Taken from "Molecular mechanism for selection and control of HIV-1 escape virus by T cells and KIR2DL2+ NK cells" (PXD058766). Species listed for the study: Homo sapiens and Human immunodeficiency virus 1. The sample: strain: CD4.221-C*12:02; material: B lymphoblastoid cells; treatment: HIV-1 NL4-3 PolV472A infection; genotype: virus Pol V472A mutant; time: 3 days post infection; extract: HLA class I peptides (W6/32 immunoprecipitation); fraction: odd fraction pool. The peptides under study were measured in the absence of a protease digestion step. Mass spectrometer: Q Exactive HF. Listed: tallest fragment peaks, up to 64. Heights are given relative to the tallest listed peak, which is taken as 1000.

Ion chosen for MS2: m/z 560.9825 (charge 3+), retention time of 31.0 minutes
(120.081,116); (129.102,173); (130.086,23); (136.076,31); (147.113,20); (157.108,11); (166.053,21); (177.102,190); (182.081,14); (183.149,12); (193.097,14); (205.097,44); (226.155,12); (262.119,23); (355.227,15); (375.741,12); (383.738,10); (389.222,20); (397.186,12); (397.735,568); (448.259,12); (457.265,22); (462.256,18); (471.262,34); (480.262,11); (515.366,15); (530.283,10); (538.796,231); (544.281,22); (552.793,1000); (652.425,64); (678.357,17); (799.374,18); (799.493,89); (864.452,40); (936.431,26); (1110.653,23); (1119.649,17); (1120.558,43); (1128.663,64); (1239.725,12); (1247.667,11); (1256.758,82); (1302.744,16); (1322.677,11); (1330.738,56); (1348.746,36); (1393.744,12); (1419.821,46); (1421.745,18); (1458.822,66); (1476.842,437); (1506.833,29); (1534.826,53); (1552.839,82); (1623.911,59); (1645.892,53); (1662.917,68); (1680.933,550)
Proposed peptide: GFGYKNSKFHRVIK
Confidence: confident, 99%
Formula: C79H121N23O18
Precursor error: -0.2 ppm
Explained intensity: 47%
Bonds covered: 11 of 13
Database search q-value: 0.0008
Source protein: Peptidyl-prolyl cis-trans isomerase B (PPIB, P23284)
Taxon: Homo sapiens
Observed mass: 1679.926 Da
Peak assignments:
(120.081,116) F immonium; (129.102,173) y1-H2O; (130.086,23) y1-NH3; (136.076,31) Y immonium; (147.113,20) y1; (157.108,11) ?; (166.053,21) ?; (177.102,190) a2; (182.081,14) ?; (183.149,12) ?; (193.097,14) ?; (205.097,44) b2; (226.155,12) ?; (262.119,23) b3; (355.227,15) ?; (375.741,12) ?; (383.738,10) ?; (389.222,20) ?; (397.186,12) ?; (397.735,568) ?; (448.259,12) ?; (457.265,22) ?; (462.256,18) ?; (471.262,34) ?; (480.262,11) ?; (515.366,15) y4; (530.283,10) ?; (538.796,231) ?; (544.281,22) ?; (552.793,1000) ?; (652.425,64) y5; (678.357,17) ?; (799.374,18) ?; (799.493,89) y6; (864.452,40) ?; (936.431,26) ?; (1110.653,23) y9-H2O; (1119.649,17) ?; (1120.558,43) ?; (1128.663,64) y9; (1239.725,12) y10-NH3; (1247.667,11) ?; (1256.758,82) y10; (1302.744,16) ?; (1322.677,11) b11; (1330.738,56) ?; (1348.746,36) ?; (1393.744,12) a12; (1419.821,46) y11; (1421.745,18) b12; (1458.822,66) y12-H2O; (1476.842,437) y12; (1506.833,29) a13; (1534.826,53) b13; (1552.839,82) ?; (1623.911,59) y13; (1645.892,53) ?; (1662.917,68) ?; (1680.933,550) precursor